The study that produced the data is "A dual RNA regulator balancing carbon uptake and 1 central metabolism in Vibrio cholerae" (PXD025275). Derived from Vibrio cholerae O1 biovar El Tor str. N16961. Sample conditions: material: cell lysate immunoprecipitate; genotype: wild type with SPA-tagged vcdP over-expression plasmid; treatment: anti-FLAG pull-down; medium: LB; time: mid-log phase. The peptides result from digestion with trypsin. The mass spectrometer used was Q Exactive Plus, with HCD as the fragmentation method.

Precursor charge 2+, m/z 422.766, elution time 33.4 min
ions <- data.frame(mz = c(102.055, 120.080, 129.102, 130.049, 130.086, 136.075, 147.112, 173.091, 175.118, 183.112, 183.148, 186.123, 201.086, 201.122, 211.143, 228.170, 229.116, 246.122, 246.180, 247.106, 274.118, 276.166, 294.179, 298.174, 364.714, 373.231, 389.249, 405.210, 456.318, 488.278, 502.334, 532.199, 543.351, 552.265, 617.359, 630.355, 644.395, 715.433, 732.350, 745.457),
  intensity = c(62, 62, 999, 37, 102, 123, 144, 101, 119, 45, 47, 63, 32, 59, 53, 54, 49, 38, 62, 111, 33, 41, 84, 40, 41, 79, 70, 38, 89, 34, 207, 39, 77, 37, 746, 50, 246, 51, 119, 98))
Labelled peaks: 175.118 = y1+ +R | 276.166 = y2+ +T | 389.249 = y3+ +I | 502.334 = y4+ +L | 617.359 = y5+ +D | 745.457 = y6+ +K | 373.231 = y6++ | 228.170 = b2+ +VK | 364.714 = y6-NH3++ | 211.143 = b2-NH3+
Match: VKDLITR, probability 99%
Explained intensity: 33% | Protein match: ATP-dependent RNA helicase DeaD (deaD, Q9KLE2) | Residues: 156-162 | Observed mass: 843.517 Da